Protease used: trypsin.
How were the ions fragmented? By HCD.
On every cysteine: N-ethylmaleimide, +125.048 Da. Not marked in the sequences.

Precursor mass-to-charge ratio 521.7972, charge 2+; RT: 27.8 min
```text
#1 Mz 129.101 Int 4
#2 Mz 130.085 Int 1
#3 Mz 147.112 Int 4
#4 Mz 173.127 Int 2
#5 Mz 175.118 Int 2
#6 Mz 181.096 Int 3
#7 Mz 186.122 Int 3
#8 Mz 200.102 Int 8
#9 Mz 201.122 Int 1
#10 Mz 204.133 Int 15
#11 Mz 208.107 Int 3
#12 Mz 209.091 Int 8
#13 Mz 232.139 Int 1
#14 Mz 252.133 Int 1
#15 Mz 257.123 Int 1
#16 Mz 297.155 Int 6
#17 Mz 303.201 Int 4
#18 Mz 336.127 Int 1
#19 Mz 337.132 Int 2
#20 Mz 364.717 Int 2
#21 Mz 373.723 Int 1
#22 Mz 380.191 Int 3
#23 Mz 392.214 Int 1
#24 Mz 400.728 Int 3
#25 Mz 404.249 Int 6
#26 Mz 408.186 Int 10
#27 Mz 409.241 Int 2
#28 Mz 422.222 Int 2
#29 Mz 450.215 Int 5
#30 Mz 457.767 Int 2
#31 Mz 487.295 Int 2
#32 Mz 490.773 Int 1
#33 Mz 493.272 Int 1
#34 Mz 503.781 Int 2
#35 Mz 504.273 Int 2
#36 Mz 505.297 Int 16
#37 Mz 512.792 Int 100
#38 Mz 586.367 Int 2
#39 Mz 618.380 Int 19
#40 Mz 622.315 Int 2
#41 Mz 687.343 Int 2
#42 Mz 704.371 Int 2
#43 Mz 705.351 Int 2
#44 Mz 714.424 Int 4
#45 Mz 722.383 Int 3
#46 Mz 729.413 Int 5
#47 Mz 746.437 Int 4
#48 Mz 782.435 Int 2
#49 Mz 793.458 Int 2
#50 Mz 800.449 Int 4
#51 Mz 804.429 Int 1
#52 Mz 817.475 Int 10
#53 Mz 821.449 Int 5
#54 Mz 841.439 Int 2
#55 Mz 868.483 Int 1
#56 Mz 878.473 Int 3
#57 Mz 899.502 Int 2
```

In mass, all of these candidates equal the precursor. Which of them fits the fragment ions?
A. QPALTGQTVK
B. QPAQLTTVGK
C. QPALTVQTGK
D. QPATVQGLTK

(B)

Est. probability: 0.99
Ions assigned:
* 512.792 = parent-H2O^2+
* 618.380 = y6
* 505.297 = y5
* 204.133 = y2
* 408.186 = b4-NH3
* 817.475 = y8
* 209.091 = b2-NH3
* 200.102 = internal-AQ
* 404.249 = y4
* 297.155 = b3
* 729.413 = y7-NH3
* 821.449 = b8-H2O
* 800.449 = y8-NH3
* 303.201 = y3
* 746.437 = y7
* 129.101 = y1-H2O
* 147.112 = y1
* 208.107 = b2-H2O
* 878.473 = b9-H2O
* 400.728 = y8-NH3^2+
* 722.383 = b7-H2O
* 186.122 = y2-H2O
* 409.241 = y8^2+
* 622.315 = b6-NH3
* 364.717 = y7-H2O^2+
* 457.767 = y9^2+
* 173.127 = internal-TV-CO
* 130.085 = y1-NH3
* 201.122 = internal-TV
* 373.723 = y7^2+